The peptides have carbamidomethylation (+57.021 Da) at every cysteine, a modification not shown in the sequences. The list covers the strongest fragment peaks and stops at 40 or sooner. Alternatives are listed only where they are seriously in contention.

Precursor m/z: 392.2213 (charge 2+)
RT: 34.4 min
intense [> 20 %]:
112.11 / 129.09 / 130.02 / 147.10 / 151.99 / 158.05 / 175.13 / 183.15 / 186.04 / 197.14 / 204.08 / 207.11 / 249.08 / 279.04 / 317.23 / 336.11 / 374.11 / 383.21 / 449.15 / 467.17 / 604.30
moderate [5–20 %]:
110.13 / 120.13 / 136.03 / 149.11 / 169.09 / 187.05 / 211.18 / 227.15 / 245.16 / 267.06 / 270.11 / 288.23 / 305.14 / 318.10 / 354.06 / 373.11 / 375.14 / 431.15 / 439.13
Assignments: 147.10 y1 +K | 204.08 y2 +G | 317.23 y3 +L | 604.30 y6 +SSL | 267.06 b2 +(ac)-HS | 354.06 b3 +S | 467.17 b4 +L | 129.09 y1-H2O | 186.04 y2-H2O | 249.08 b2-H2O | 336.11 b3-H2O | 449.15 b4-H2O | 151.99 a1 | 383.21 precursor-H2O(2+) | 110.13 immonium H
Leading candidate: (ac)-HSSLLGK
ID confidence: good, 90%
Precursor error: -0.8 ppm | Bond coverage: 6 of 6 | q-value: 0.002 | Observed mass: 782.428 Da

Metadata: The analysed material came from Salmonella phage SPN3US. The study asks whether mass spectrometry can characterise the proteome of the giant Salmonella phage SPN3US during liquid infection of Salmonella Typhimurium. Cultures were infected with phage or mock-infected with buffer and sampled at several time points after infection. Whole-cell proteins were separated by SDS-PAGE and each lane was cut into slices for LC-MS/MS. Sample details: material: cells; medium: M9CA medium with glucose. Proteins were digested with trypsin. Tandem mass spectra were obtained on Orbitrap Fusion Lumos. MS2 resolution: low (0.5 m/z tolerance).